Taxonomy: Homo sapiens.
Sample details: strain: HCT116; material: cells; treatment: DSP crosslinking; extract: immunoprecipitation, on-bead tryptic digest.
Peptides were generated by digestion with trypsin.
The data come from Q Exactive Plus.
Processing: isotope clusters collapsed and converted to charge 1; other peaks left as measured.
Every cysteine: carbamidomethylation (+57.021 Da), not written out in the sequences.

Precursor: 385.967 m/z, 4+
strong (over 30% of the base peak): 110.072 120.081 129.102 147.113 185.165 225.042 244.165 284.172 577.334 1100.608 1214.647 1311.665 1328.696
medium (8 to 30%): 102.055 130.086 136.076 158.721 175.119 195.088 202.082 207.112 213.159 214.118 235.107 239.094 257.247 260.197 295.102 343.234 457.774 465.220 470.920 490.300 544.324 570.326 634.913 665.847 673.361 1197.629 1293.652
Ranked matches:
1. LVNNGEKLEFLHK (0.99)
Modifications: none
Monoisotopic mass: 1539.8409 Da
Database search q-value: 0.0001
Organism: Homo sapiens
Measured neutral mass: 1539.839 Da
Residues whose order the peaks leave open: L1-V2, G5-E6, K7-L8, F10-L11
Matched peaks: 102.055 E immonium | 110.072 H immonium | 120.081 F immonium | 129.102 y1-18 | 130.086 y1-17 | 147.113 y1 | 185.165 a2 | 213.159 b2 | 214.118 internal VN | 284.172 y2 | 457.774 y7^2+ | 544.324 y4 | 673.361 y5 | 1100.608 y9 | 1197.629 y10-17 | 1214.647 y10 | 1311.665 y11-17 | 1328.696 y11